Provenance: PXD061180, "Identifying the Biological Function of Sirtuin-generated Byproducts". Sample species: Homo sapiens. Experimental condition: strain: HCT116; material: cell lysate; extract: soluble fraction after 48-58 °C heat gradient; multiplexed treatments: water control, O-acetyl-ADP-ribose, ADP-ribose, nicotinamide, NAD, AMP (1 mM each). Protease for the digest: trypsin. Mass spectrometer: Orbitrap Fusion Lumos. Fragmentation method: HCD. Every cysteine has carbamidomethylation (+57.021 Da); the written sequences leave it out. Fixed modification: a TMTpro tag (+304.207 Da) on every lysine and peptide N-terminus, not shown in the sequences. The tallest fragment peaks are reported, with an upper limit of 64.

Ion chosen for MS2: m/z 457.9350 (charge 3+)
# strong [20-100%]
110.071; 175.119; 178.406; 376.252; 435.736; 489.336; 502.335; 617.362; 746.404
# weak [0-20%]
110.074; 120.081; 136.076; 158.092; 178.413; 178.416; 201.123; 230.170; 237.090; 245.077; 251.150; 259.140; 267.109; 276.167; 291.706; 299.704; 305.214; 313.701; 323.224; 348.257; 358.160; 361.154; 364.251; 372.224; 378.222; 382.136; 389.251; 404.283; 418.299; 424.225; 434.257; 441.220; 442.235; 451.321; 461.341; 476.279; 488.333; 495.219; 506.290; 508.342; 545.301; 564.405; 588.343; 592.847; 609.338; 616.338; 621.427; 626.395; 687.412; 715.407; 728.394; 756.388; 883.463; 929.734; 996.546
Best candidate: ALHEDLLTR (99%)
Mods: only the fixed ones
Chemical formula: C54[13C]7H103N15[15N]2O18
Mass error: -0.8 ppm
Bonds covered: 8 of 8
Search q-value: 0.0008
Protein match: FHF complex subunit HOOK-interacting protein 1B (FHIP1B, Q8N612)
Residues whose order the peaks leave open: none
Annotation: 110.071 = H immonium; 158.092 = y1-NH3; 175.119 = y1; 245.077 = int(ED); 251.150 = int(LH); 259.140 = y2-NH3; 267.109 = int(HE); 276.167 = y2; 305.214 = intact tag; 313.701 = b3 2+; 348.257 = a1; 358.160 = int(EDL); 372.224 = y3-NH3; 376.252 = b1; 378.222 = b4 2+; 382.136 = int(HED); 389.251 = y3; 435.736 = b5 2+; 442.235 = y7 2+; 461.341 = a2; 489.336 = b2; 495.219 = int(LHED); 502.335 = y4; 617.362 = y5; 626.395 = b3; 728.394 = y6-H2O; 746.404 = y6; 883.463 = y7; 996.546 = y8